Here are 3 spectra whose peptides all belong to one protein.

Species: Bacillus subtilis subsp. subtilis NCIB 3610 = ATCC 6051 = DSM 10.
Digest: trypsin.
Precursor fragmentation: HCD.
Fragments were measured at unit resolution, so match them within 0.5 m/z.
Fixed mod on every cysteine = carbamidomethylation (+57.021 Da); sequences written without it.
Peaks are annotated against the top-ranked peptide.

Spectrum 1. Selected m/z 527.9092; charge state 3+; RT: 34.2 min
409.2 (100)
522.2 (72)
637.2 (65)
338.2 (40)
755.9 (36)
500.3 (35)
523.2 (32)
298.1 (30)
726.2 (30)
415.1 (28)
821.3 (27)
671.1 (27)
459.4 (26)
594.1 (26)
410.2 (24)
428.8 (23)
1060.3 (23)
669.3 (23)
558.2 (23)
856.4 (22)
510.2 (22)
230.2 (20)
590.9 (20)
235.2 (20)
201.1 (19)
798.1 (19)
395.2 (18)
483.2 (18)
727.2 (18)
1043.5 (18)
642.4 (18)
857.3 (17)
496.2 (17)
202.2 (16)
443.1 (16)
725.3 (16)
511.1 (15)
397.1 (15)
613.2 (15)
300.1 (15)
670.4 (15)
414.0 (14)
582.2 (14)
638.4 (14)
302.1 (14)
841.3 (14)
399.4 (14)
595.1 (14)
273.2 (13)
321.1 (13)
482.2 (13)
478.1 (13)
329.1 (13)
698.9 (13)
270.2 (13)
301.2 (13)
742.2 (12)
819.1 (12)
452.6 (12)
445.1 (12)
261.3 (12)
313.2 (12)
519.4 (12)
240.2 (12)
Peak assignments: 270.2 -> b5 2+, 321.1 -> y2-NH3, 338.2 -> y2, 409.2 -> y3, 410.2 -> y3 iso1, 522.2 -> y4, 523.2 -> y4 iso1, 590.9 -> y10 2+, 637.2 -> y5, 638.4 -> y5 iso1, 755.9 -> y13 2+, 841.3 -> y7, 1043.5 -> y9, 1060.3 -> b10
Proposed sequence: AGICHSDGFDLAYR
Certainty: almost certain, 99%

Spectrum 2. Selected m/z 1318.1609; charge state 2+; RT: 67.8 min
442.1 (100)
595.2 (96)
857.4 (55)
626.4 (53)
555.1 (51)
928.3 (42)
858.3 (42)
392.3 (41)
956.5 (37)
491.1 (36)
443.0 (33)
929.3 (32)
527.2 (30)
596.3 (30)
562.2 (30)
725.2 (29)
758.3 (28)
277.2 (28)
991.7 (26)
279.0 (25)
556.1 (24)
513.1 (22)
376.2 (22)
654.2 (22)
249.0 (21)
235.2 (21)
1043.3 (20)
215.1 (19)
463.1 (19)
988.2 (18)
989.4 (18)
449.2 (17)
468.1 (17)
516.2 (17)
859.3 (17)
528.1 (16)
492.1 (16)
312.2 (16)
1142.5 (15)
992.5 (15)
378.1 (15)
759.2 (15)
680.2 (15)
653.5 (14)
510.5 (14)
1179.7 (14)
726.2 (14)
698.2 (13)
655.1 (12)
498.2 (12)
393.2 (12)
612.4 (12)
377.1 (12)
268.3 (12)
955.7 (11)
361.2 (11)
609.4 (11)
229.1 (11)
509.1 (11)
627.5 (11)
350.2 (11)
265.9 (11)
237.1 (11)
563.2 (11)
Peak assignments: 279.0 -> b2, 361.2 -> y3, 442.1 -> b3, 443.0 -> b3 iso1, 498.2 -> y4, 527.2 -> a4, 555.1 -> b4, 556.1 -> b4 iso1, 595.2 -> y5, 596.3 -> y5 iso1, 654.2 -> b5, 725.2 -> b6, 726.2 -> b6 iso1, 758.3 -> y6, 759.2 -> y6 iso1, 928.3 -> y8, 929.3 -> y8 iso1, 956.5 -> y17 2+, 1043.3 -> y9, 1142.5 -> y10
Proposed sequence: YDYLVAPVSLWDAVDGLYPHVDK
Certainty: almost certain, 99%

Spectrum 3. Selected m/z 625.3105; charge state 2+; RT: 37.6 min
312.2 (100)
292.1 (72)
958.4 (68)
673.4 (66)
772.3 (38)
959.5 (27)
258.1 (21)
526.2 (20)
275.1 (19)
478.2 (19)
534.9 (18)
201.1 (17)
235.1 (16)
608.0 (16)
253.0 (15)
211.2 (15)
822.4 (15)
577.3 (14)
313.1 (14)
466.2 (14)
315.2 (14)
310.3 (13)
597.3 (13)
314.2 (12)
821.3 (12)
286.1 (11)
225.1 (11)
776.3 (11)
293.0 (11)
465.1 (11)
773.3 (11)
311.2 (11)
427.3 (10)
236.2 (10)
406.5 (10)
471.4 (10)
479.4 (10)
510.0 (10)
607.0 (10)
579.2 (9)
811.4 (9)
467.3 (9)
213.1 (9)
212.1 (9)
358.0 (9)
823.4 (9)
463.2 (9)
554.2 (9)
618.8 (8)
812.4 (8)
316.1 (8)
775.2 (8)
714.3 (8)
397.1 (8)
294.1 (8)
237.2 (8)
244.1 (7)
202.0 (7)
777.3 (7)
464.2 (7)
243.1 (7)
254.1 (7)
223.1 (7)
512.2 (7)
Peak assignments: 275.1 -> b2-NH3, 292.1 -> b2, 312.2 -> y2, 427.3 -> y3, 478.2 -> b3, 526.2 -> y4, 577.3 -> b4, 673.4 -> y5, 772.3 -> y6, 773.3 -> y6 iso1, 958.4 -> y7, 959.5 -> y7 iso1
Proposed sequence: YQWVFVDHR
Certainty: almost certain, 99%

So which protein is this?
AB hydrolase superfamily protein YclE (yclE, P94407).

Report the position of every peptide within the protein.
AGICHSDGFDLAYR (4-17), YQWVFVDHR (46-54), YDYLVAPVSLWDAVDGLYPHVDK (231-253).

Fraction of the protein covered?
46 of 281 residues, which is 16%.